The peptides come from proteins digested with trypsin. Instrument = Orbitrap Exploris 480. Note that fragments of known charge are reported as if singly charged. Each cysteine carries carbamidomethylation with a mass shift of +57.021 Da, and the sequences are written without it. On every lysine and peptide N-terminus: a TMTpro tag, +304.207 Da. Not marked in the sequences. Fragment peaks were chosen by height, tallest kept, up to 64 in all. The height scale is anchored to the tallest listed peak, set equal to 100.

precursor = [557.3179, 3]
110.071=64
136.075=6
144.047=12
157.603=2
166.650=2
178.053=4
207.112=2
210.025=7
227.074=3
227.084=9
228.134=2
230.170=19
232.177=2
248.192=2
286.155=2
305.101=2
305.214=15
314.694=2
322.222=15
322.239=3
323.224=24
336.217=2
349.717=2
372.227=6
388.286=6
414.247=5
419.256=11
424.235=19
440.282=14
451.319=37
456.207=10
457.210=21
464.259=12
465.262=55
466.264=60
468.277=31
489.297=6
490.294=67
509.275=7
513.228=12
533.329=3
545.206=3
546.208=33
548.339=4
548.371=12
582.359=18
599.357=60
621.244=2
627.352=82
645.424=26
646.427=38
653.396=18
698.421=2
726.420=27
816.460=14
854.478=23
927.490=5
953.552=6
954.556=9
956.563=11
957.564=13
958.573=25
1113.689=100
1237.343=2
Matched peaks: 451.319 (y1) | 582.359 (y2) | 653.396 (y3) | 816.460 (y4) | 419.256 (b1) | 490.294 (b2) | 627.352 (b3) | 726.420 (b4) | 854.478 (b5) | 509.275 (b6²⁺) | 927.490 (y5-NH3) | 599.357 (a3) | 698.421 (a4) | 110.071 (imm(H)) | 136.075 (imm(Y)) | 305.214 (whole tag)
Peptide call: NAHVQYAMK
Certainty: almost certain, 99%
Close rivals: nothing close
Modified residues: only the fixed ones | Molecular formula: C62[13C]14H122N16[15N]4O19S | Precursor mass error: +3.1 ppm | Precursor neutral mass: 1668.932 Da